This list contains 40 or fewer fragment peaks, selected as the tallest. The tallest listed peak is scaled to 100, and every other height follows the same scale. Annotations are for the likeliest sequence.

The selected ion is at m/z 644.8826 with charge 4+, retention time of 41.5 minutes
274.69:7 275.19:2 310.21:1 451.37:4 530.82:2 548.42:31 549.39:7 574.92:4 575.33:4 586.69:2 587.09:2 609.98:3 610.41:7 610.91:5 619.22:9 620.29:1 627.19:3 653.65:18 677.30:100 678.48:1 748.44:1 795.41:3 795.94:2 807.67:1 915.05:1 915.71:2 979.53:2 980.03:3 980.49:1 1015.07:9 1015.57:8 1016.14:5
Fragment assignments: [(677.30, "b(14)+++"), (548.42, "y(2)"), (653.65, "b(13)+++"), (619.22, "y(3)"), (1015.07, "b(14)++"), (274.69, "y(2)++"), (549.39, "y(2) isotope"), (451.37, "y(1)"), (795.41, "b(9)++"), (979.53, "b(13)++"), (620.29, "y(3) isotope")]
ID: (tmtpro)-GRK(tmtpro)PQQQSAPAAEAPK(tmtpro), probability 90%
Modified residues: a TMTpro tag on the N-terminus, a TMTpro tag on K3 and a TMTpro tag on K16 | Calculated mass: 2575.5016 Da | Precursor mass error: -0.1 ppm | Share of listed intensity explained: 76% | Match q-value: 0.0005 | Protein's organism: Streptomyces formicae | Neutral mass: 2575.501 Da | Order not fixed by the main ion series: G1-A9, P10-E13

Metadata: The analysed material came from Streptomyces formicae. Experimental condition: material: whole-cell biomass; medium: SFM agar; time: 5 days growth. The protease here was trypsin. Instrument: Orbitrap Eclipse; fragmentation: CID. Fragments were measured at unit resolution, so match them within 0.5 m/z.